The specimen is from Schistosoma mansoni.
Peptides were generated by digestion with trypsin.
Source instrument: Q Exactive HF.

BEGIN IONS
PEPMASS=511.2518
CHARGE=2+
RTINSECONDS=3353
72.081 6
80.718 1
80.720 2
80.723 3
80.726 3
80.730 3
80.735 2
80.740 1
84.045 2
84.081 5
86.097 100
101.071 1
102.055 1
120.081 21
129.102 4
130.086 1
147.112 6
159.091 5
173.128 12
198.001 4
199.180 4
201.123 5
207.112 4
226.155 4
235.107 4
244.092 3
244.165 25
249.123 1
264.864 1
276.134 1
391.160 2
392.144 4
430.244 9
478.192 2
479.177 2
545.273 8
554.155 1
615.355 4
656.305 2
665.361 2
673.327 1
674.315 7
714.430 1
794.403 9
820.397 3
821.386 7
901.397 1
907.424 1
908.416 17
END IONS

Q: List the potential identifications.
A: ISFQ(+0.98)DWPK
Posterior probability: 99%

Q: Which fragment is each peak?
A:
84.081 immonium K-NH3
86.097 immonium L/I
120.081 immonium F
129.102 y1-H2O
130.086 y1-NH3
147.112 y1
159.091 immonium W
173.128 a2
201.123 b2
207.112 int SF-CO
226.155 y2-H2O
235.107 int SF
244.165 y2
392.144 int FQ(+0.98)D
430.244 y3
479.177 int SFQ(+0.98)D
545.273 y4
656.305 y5-H2O
674.315 y5
821.386 y6
908.416 y7

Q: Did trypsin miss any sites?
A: Missed cleavages: none.

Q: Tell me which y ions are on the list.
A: y1, y2, y3, y4, y5, y6 and y7.